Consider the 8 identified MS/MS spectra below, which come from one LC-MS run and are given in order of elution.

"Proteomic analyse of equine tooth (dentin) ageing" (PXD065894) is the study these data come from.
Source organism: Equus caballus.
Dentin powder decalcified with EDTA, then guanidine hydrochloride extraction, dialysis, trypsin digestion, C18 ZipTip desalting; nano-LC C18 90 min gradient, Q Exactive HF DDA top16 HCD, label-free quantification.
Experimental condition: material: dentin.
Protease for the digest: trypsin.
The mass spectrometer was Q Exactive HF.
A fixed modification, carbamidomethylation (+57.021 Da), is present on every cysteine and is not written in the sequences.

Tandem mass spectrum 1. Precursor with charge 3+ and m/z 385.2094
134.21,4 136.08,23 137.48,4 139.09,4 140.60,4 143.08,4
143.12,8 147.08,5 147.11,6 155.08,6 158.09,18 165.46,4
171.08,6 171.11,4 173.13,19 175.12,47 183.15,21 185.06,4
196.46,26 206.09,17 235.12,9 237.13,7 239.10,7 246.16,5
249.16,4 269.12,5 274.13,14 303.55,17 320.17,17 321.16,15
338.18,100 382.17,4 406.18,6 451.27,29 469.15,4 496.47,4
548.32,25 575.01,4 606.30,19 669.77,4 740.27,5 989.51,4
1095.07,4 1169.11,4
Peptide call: TVHPGNPIYR
Probability correct: 90%
Not ruled out: n/a
Precursor error: +2.1 ppm | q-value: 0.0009 | Protein match: Enamelin (ENAM, F6TG14) | Organism: Equus caballus | Measured neutral mass: 1152.606 Da
Peak annotations: 175.12 -> y1; 451.27 -> y3; 548.32 -> y4; 338.18 -> b3; 606.30 -> b6; 158.09 -> y1-NH3; 321.16 -> y2-NH3; 320.17 -> b3-H2O; 173.13 -> a2; 155.08 -> int. PG; 235.12 -> int. HP; 237.13 -> int. VH; 269.12 -> int. PGN; 406.18 -> int. HPGN; 136.08 -> Imm-Y

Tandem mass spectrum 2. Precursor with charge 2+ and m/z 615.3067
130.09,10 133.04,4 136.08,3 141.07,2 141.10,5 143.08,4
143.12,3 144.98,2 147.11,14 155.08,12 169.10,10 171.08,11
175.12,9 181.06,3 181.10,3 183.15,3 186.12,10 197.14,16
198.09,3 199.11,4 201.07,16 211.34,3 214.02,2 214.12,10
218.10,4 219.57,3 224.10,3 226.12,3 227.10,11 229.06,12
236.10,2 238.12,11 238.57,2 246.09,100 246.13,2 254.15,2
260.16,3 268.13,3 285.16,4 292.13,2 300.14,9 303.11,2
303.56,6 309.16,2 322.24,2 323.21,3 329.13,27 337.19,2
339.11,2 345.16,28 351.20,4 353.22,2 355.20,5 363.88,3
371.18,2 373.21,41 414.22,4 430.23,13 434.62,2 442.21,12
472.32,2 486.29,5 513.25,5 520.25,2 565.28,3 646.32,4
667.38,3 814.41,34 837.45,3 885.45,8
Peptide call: MNVAPACLPEK
Probability correct: 99%
Not ruled out: n/a
Precursor error: +3.6 ppm | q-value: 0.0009 | Protein match: Coagulation factor X (F10, F6TDH5) | Organism: Equus caballus | Measured neutral mass: 1228.599 Da
Peak annotations: 147.11 -> y1; 373.21 -> y3; 486.29 -> y4; 646.32 -> y5; 814.41 -> y7; 885.45 -> y8; 246.09 -> b2; 345.16 -> b3; 513.25 -> b5; 130.09 -> y1-NH3; 355.20 -> y3-H2O; 229.06 -> b2-NH3; 218.10 -> a2; 141.10 -> int. AP-CO; 169.10 -> int. AP; 186.12 -> int. NV-CO; 199.11 -> int. PE-CO; 214.12 -> int. NV; 227.10 -> int. PE; 285.16 -> int. NVA; 329.13 -> int. PAC; 371.18 -> int. CLP; 442.21 -> int. PACL; 133.04 -> Imm-C(cam)

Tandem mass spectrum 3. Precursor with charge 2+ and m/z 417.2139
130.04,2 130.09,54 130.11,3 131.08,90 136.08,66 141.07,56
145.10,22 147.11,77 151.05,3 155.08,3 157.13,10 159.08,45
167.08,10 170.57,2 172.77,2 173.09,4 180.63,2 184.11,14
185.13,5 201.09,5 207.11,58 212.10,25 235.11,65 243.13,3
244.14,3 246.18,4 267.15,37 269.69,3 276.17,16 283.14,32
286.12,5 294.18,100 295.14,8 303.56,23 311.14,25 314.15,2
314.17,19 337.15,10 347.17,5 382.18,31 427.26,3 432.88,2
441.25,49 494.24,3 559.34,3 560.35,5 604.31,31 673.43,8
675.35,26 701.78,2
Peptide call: GTAYFFK
Probability correct: 98%
Not ruled out: n/a
Precursor error: +1.6 ppm | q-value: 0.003 | Protein match: Matrix metallopeptidase 20 (MMP20, F7BFH0) | Organism: Equus caballus | Measured neutral mass: 832.413 Da
Peak annotations: 147.11 -> y1; 294.18 -> y2; 441.25 -> y3; 604.31 -> y4; 675.35 -> y5; 159.08 -> b2; 130.09 -> y1-NH3; 276.17 -> y2-H2O; 141.07 -> b2-H2O; 212.10 -> b3-H2O; 131.08 -> a2; 145.10 -> int. TA-CO; 155.08 -> int. TA-H2O; 173.09 -> int. TA; 207.11 -> int. AY-CO; 235.11 -> int. AY; 267.15 -> int. FF-CO; 283.14 -> int. YF-CO; 295.14 -> int. FF; 311.14 -> int. YF; 382.18 -> int. AYF; 136.08 -> Imm-Y

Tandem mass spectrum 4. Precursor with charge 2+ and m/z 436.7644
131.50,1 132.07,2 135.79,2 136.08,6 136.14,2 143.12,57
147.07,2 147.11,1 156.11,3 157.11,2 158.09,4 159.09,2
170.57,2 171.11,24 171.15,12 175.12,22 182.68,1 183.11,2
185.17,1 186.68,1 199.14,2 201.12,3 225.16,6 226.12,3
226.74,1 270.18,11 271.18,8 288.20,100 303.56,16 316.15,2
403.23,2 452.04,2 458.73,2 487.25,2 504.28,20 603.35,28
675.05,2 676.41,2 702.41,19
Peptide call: GLVVTDLR
Probability correct: 99%
Not ruled out: n/a
Precursor error: +1.8 ppm | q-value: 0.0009 | Protein match: Chitinase domain-containing protein 1 (CHID1, A0A9L0RFS0) | Organism: Equus caballus | Measured neutral mass: 871.514 Da
Peak annotations: 175.12 -> y1; 288.20 -> y2; 403.23 -> y3; 504.28 -> y4; 603.35 -> y5; 702.41 -> y6; 171.11 -> b2; 270.18 -> b3; 157.11 -> y1-H2O; 158.09 -> y1-NH3; 271.18 -> y2-NH3; 487.25 -> y4-NH3; 143.12 -> a2; 171.15 -> int. VV-CO; 183.11 -> int. VT-H2O; 199.14 -> int. VV; 201.12 -> int. VT; 316.15 -> int. VTD

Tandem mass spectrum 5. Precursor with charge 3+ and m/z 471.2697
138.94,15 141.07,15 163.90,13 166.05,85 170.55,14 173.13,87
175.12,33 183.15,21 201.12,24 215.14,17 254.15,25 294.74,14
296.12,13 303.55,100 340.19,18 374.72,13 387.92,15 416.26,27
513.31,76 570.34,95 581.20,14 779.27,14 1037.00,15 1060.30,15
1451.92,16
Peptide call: LSALSADALGPLQR
Probability correct: 90%
Not ruled out: n/a
Precursor error: +3.0 ppm | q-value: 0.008 | Protein match: Insulin-like growth factor-binding protein complex acid labile subunit (IGFALS, A0A3Q2LBE4) | Organism: Equus caballus | Measured neutral mass: 1410.787 Da
Peak annotations: 175.12 -> y1; 416.26 -> y3; 513.31 -> y4; 570.34 -> y5; 201.12 -> b2; 254.15 -> b3-H2O; 173.13 -> a2

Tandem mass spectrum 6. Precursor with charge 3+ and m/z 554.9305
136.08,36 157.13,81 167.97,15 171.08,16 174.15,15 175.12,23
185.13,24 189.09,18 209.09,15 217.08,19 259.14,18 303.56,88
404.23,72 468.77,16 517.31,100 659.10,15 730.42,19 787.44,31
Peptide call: FSESDYFGNVLQTR
Probability correct: 90%
Not ruled out: n/a
Precursor error: +0.7 ppm | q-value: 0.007 | Protein match: Phosphate regulating endopeptidase X-linked (PHEX, F6ZQA0) | Organism: Equus caballus | Measured neutral mass: 1661.770 Da
Peak annotations: 175.12 -> y1; 404.23 -> y3; 517.31 -> y4; 730.42 -> y6; 787.44 -> y7; 259.14 -> y2-NH3; 189.09 -> int. SE-CO; 217.08 -> int. SE; 136.08 -> Imm-Y

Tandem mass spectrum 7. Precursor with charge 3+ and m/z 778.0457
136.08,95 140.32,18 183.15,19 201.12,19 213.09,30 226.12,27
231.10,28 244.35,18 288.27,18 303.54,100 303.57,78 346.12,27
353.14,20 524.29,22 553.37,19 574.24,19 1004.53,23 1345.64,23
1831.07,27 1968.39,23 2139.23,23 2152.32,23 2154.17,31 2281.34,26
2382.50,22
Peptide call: TEDVFPQGLPDEYAFVTTFR
Probability correct: 90%
Not ruled out: n/a
Precursor error: +4.0 ppm | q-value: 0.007 | Protein match: Collagen type XXII alpha 1 chain (COL22A1, A0A9L0TPS7) | Organism: Equus caballus | Measured neutral mass: 2331.115 Da
Peak annotations: 524.29 -> y4; 1345.64 -> y11; 231.10 -> b2; 346.12 -> b3; 213.09 -> b2-H2O; 136.08 -> Imm-Y

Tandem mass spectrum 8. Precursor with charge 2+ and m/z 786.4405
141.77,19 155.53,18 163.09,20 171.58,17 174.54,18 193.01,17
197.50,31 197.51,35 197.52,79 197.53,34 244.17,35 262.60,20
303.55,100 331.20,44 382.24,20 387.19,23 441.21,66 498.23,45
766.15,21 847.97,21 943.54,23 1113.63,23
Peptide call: [-17.0265]-QFVTGIIDSLAISPK
Probability correct: 90%
Not ruled out: n/a
Precursor error: +3.7 ppm | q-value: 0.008 | Protein match: Matrilin-2 (MATN2, A0A5F5PRJ3) | Organism: Equus caballus | Measured neutral mass: 1570.866 Da
Peak annotations: 244.17 -> y2; 331.20 -> y3; 943.54 -> y9; 1113.63 -> y11; 441.21 -> b4-H2O; 498.23 -> b5-H2O; 387.19 -> int. DSLA